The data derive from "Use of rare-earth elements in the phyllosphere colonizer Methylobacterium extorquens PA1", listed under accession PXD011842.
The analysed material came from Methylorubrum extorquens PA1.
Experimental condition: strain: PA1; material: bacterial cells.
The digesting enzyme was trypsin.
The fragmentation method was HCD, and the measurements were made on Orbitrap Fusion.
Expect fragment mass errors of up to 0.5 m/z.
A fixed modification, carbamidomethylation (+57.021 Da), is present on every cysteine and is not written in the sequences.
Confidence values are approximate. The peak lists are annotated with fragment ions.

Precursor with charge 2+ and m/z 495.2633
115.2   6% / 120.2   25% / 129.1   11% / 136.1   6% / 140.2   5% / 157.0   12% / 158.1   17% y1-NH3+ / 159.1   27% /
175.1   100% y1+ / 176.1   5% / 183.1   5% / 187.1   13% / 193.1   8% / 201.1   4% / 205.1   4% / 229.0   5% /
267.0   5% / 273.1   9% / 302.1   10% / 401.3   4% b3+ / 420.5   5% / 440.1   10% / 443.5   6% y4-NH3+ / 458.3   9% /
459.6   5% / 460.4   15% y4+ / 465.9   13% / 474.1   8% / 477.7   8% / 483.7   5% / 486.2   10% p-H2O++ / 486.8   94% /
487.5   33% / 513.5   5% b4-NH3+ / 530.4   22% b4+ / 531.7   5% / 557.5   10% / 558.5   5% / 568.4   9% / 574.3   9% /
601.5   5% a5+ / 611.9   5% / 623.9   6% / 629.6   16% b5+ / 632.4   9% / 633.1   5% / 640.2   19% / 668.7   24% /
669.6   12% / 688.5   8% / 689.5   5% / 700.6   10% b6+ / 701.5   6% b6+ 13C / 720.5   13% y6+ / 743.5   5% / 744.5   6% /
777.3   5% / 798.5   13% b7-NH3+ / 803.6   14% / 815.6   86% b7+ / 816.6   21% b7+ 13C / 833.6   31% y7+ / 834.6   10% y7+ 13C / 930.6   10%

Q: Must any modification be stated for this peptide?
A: Nope.

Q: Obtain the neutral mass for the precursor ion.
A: 988.512 Da, from (m/z − 1.00728) × 2.

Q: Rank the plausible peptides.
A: RLMEVADR
Certainty: 99%

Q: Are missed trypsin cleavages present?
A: Uncut after R1; total 1.

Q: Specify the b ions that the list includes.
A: b3, b4, b5, b6 and b7.